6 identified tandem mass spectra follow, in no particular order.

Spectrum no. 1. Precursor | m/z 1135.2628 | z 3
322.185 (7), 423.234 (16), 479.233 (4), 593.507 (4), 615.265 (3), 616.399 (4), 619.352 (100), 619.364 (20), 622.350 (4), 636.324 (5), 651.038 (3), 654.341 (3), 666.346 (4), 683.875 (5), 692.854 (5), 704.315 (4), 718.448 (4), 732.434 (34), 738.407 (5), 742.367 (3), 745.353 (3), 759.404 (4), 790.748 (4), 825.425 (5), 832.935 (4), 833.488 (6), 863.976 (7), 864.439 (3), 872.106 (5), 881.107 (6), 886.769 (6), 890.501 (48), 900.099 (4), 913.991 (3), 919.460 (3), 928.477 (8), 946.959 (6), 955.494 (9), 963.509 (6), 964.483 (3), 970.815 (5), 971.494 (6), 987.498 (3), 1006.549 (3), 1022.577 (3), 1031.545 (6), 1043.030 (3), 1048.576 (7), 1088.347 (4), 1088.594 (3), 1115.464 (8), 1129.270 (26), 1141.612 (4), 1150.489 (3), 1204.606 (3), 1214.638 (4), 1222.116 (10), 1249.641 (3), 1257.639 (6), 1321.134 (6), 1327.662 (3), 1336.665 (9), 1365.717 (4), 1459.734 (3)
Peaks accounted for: 322.185 = y_2, 423.234 = y_3, 619.352 = y_5, 654.341 = y_13^2+, 692.854 = b_12^2+, 732.434 = y_6, 833.488 = y_7, 890.501 = y_8, 919.460 = b_16-H2O^2+, 928.477 = b_16^2+, 955.494 = b_17-NH3^2+, 1031.545 = y_10-NH3, 1048.576 = y_10, 1129.270 = p-H2O^3+, 1222.116 = b_23^2+, 1257.639 = b_24^2+, 1327.662 = b_26-H2O^2+, 1336.665 = b_26^2+
First choice: KNPFSFFAGIFQAWITALGTASSAGTLPVTFR
Est. probability: 90%
Competing matches: n/a
Order taken from the database: K1-Q12, A13-T16, A17-G19, T20-S22, P28-V29, F31-R32

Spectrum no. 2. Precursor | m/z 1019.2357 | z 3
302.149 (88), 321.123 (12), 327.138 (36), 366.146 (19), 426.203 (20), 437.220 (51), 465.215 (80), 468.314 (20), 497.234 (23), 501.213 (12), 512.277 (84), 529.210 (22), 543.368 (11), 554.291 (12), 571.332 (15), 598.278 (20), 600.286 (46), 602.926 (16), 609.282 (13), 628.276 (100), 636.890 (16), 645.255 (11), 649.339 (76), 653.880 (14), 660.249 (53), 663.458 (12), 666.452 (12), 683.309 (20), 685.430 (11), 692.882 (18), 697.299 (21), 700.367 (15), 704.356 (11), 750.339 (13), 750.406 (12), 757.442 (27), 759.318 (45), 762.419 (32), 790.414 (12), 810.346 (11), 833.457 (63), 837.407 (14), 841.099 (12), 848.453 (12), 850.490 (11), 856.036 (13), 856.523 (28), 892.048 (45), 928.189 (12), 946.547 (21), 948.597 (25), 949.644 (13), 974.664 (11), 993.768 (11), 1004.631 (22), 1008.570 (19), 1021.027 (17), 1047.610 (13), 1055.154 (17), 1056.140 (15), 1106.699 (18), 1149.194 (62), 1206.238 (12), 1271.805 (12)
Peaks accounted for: 302.149 = b_3, 426.203 = int. VYY, 437.220 = a_4, 465.215 = b_4, 512.277 = y_5, 571.332 = y_11-NH3^2+, 628.276 = b_5, 649.339 = y_6, 759.318 = b_6, 762.419 = y_7, 833.457 = y_8, 856.036 = y_17^2+, 946.547 = y_9, 1004.631 = y_20^2+, 1055.154 = y_21^2+, 1149.194 = y_23^2+
First choice: AMVYYMSTTIIAAVLGVILVLAIHPGNPK
Est. probability: 90%
Competing matches: n/a
Order taken from the database: A1-V3, S7-T8, I10-A12, A13-V20, P25-K29

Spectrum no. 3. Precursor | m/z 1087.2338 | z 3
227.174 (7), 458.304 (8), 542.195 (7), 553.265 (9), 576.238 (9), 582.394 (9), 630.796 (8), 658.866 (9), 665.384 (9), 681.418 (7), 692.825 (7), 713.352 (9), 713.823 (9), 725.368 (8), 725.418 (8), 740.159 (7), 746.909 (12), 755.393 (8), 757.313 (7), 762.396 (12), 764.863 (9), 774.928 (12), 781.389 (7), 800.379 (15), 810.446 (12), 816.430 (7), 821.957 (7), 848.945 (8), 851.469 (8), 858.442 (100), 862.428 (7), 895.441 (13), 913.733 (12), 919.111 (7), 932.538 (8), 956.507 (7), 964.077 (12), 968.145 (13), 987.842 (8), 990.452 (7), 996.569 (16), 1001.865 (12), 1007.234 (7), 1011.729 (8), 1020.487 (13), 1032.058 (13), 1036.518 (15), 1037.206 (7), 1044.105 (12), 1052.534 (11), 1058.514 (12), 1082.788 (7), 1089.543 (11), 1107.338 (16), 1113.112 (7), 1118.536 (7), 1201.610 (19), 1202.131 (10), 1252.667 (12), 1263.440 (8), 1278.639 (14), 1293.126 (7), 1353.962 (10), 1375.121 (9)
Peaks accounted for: 458.304 = y_4, 582.394 = b_5, 764.863 = y_13^2+, 800.379 = y_14^2+, 821.957 = b_15-H2O^2+, 858.442 = y_8, 996.569 = b_18^2+, 1201.610 = b_21^2+, 1278.639 = b_23^2+
First choice: NKILIFGLFEETALAAFLSYC[+57.0215]PGMDVALR
Est. probability: 90%
Competing matches: n/a
Taxon: Rattus norvegicus; Order taken from the database: N1-I5, F6-A15, F17-L18, S19-C21, P22-G23, M24-D25, V26-R29

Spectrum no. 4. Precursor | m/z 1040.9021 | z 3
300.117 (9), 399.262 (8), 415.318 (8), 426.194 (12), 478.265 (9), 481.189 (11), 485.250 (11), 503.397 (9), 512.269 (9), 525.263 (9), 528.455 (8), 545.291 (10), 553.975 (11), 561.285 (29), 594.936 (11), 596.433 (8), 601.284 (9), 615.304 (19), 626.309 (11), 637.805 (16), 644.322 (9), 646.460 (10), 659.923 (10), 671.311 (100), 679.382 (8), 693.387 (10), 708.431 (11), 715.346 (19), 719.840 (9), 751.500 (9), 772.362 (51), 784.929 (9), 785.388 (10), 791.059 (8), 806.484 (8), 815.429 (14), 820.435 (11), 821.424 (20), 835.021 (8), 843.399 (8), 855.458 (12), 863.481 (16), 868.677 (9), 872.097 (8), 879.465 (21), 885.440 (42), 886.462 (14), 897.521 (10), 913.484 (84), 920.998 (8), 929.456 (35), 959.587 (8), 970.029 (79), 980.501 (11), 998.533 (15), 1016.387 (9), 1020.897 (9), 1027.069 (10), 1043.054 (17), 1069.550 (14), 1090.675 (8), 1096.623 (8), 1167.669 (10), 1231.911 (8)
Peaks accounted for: 485.250 = y_3, 512.269 = b_5-H2O, 626.309 = b_6-H2O, 644.322 = b_6, 671.311 = y_5, 772.362 = y_6, 885.440 = y_7, 929.456 = b_9, 980.501 = y_8-H2O, 998.533 = y_8, 1069.550 = y_9, 1096.623 = y_20^2+
First choice: VSETINDAVLC[+57.0215]AVGIVIAILAIITGEFYR
Est. probability: 90%
Competing matches: n/a
Order taken from the database: V1-N6, D7-V9, L10-L20, G25-E26, F27-R29

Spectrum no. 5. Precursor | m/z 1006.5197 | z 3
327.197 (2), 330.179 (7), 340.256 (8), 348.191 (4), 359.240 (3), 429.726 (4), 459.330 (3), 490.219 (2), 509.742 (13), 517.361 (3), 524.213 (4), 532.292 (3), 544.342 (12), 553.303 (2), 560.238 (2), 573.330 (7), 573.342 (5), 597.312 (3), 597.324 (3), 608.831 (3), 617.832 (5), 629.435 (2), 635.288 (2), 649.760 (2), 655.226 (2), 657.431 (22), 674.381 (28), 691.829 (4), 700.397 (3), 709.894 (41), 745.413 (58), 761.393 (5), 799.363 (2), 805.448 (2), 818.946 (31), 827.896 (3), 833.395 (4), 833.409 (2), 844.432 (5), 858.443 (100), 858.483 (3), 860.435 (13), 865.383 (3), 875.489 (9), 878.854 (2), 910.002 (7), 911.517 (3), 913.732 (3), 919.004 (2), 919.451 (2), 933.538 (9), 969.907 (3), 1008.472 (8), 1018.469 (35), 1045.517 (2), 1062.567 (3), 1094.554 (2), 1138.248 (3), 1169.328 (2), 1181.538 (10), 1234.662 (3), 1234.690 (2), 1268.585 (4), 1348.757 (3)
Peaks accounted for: 330.179 = int. FLS-H2O, 340.256 = b_3, 348.191 = int. FLS, 359.240 = y_3, 429.726 = y_8^2+, 509.742 = y_9^2+, 524.213 = int. LSYC[+57.0215], 544.342 = b_5, 573.330 = y_5, 629.435 = a_6, 657.431 = b_6, 761.393 = y_7, 858.443 = y_8, 919.451 = y_17-NH3^2+, 933.538 = b_8, 1018.469 = y_9, 1062.567 = b_9, 1181.538 = y_10, 1234.662 = b_11, 1268.585 = y_11
First choice: ILIFGLFEETALAAFLSYC[+57.0215]PGMDVALR
Est. probability: 99%
Competing matches: n/a
Taxon: Rattus norvegicus; Order taken from the database: F4-G5, F7-E8, T10-A11, L12-L16, G21-M22, D23-V24, A25-R27

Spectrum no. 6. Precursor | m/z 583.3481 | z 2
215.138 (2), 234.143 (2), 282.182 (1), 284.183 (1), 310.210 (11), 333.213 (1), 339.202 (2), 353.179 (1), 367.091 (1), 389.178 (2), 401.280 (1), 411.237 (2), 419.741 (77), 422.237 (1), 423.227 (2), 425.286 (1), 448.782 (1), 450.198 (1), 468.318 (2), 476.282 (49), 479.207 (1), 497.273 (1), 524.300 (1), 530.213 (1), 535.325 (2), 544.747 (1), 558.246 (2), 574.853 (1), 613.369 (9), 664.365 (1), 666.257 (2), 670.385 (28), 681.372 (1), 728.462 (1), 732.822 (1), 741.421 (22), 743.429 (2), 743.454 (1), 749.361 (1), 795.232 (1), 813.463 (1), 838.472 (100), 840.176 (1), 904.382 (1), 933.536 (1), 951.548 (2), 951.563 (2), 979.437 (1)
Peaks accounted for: 215.138 = b_2, 282.182 = int. LPA, 310.210 = b_3-H2O, 339.202 = int. LPAG, 419.741 = y_8^2+, 476.282 = y_9^2+, 535.325 = b_6-H2O, 613.369 = y_5, 670.385 = y_6, 741.421 = y_7, 838.472 = y_8, 951.563 = y_9
First choice: ITLPAGPDILR
Est. probability: 99%
Competing matches: n/a
Taxon: Rattus norvegicus; Order taken from the database: I1-T2, P7-R11

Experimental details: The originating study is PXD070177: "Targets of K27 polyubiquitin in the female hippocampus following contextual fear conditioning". The origin of the sample is Rattus norvegicus. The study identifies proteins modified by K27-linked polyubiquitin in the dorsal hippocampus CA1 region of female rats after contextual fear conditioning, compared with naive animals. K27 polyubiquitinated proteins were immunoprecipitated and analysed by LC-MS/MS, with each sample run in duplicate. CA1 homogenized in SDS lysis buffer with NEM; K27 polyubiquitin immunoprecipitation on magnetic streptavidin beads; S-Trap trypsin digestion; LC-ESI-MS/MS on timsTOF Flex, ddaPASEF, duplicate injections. Recorded for this sample: strain: Sprague-Dawley; material: dorsal hippocampus CA1; extract: K27 polyubiquitin immunoprecipitation; sex: female. Protease for the digest: trypsin. The mass spectrometer was Bruker Daltonics timsTOF series.